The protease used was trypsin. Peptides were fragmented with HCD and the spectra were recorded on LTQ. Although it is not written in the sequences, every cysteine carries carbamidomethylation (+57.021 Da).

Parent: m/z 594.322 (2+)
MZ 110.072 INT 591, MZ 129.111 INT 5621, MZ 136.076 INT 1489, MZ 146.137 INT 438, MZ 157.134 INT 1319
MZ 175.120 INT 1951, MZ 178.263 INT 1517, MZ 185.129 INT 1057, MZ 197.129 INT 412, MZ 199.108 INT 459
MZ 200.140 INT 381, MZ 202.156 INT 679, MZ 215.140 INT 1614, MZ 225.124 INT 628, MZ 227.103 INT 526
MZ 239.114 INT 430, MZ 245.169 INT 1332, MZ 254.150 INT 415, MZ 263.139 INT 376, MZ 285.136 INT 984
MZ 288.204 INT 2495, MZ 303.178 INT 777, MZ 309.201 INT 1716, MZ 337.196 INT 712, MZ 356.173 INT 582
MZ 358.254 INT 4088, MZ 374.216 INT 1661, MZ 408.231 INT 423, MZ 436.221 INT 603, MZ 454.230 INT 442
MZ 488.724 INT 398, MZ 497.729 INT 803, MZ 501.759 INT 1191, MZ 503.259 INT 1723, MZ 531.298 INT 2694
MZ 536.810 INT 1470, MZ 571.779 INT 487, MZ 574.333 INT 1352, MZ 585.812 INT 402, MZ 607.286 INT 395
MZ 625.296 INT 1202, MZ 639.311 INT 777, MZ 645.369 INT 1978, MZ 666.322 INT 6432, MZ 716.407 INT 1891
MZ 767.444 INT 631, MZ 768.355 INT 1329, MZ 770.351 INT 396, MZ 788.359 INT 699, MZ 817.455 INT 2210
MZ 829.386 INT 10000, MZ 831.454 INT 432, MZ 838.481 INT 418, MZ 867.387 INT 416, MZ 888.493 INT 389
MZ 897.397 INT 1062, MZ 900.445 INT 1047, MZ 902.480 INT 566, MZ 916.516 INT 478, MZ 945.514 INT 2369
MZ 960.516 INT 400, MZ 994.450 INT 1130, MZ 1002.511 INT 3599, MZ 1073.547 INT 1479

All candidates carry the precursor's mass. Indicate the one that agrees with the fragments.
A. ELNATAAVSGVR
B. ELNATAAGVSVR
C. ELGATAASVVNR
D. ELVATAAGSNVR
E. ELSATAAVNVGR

C. Matched fragment ions of the b and y series: 3 for A, 3 for B, 7 for C, 2 for D and 2 for E.

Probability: 0.99
Peak annotations: 175.120 y1, 574.333 y5, 645.369 y6, 716.407 y7, 817.455 y8, 888.493 y9, 945.514 y10, 225.124 b2-H2O, 454.230 b5-H2O, 215.140 a2, 585.812 p-NH3++
Probably co-isolated: HTISGEYPEETESFR (3+), giving 239.114 b2, 625.296 b6, 639.311 y5, 768.355 y6, 788.359 b7, 897.397 y7, 994.450 y8